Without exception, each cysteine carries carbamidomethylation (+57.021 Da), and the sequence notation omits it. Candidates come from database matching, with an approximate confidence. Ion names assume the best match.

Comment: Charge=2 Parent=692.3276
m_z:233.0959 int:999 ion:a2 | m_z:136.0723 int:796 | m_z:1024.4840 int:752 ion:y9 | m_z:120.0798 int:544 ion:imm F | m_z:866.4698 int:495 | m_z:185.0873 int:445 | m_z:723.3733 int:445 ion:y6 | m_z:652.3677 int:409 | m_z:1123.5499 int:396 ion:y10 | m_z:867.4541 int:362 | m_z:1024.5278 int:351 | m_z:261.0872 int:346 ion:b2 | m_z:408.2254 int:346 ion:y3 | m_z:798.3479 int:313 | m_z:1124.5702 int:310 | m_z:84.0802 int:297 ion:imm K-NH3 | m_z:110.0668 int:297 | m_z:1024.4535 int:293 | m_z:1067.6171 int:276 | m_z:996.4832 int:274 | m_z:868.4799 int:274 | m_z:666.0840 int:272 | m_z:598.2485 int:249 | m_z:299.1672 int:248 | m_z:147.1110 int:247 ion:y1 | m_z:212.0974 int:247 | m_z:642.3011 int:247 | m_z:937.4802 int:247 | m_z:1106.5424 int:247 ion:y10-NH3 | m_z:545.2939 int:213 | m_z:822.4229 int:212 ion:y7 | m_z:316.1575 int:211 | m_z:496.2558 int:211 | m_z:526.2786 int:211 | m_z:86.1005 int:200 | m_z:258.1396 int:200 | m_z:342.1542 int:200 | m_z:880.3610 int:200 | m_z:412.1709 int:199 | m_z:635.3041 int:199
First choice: EMVSDVDLSFNK (0.99)
Modified residues: none | Molecular formula: C59H94N14O22S | Error: +1.3 ppm | Explained intensity: 36% | Observed mass: 1382.641 Da | Order not shown by the fragments: E1-M2, S4-D5, D7-S9, F10-N11

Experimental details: The sample was prepared from Homo sapiens. Sample conditions: strain: 414C2 induced pluripotent stem cell line; material: cells. Proteins were proteolysed with trypsin. Mass spectrometer used: TripleTOF 5600.